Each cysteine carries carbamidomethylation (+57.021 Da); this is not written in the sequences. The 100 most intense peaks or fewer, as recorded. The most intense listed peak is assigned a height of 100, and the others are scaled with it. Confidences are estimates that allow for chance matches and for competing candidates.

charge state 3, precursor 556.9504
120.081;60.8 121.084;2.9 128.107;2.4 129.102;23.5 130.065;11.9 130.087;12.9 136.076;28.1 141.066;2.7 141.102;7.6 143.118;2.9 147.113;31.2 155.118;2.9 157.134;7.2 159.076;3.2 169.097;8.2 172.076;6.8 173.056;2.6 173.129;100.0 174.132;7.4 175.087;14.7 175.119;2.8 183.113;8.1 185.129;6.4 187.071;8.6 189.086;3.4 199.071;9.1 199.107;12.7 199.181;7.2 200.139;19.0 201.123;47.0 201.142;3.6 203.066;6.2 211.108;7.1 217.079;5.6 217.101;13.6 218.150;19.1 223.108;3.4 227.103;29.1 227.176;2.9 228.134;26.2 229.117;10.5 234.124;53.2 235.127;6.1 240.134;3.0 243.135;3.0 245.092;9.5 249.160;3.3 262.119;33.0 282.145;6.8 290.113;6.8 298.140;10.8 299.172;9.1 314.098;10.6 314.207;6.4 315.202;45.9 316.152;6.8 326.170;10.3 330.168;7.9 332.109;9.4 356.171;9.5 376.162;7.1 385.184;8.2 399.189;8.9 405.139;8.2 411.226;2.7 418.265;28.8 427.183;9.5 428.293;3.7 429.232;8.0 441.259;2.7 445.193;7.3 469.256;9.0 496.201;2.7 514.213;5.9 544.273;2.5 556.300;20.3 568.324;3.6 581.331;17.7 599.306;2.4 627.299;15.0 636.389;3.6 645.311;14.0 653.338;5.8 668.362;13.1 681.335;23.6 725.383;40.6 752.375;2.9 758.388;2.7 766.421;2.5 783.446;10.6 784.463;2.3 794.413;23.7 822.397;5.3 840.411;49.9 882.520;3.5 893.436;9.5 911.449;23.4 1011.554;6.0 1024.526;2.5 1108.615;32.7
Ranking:
1. SLLDSELADGSYISAK (secure, 99%)
Elemental formula: C72H117N17O28
Theoretical neutral mass: 1667.8254 Da
Matched intensity: 47%
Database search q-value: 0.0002
Assigned peaks: y1 147.113, y2 218.150, y4 418.265, y5 581.331, y6 668.362, y7 725.383, y8 840.411, y9 911.449, y10 1024.526, b2 201.123, b3 314.207, b4 429.232, b6 645.311, b7 758.388, y1-H2O 129.102, y1-NH3 130.087, y2-H2O 200.139, y6-NH3 2+ 326.170, y8-H2O 822.397, y9-H2O 893.436, b2-H2O 183.113, b4-H2O 411.226, b6-H2O 627.299, a2 173.129, int(LDS-H2O) 298.140, int(DSE-H2O) 314.098, int(LDS) 316.152, int(SEL) 330.168, int(DSE) 332.109, int(LDSE) 445.193, Imm-Y 136.076, a2 13C 174.132, y2-H2O 13C 201.142

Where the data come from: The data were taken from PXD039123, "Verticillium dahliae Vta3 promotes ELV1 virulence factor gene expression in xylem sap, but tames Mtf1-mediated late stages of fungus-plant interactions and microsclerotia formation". Sample: Verticillium dahliae JR2. Recorded for this sample: strain: JR2; material: mycelium; medium: potato dextrose medium; time: 5 days growth; extract: GFP-Trap pull-down eluate. Proteins were subjected to digestion with trypsin. Instrument = Q Exactive HF. These are deconvoluted peaks, so an ion of higher charge, the precursor included, can appear at its 1+ m/z.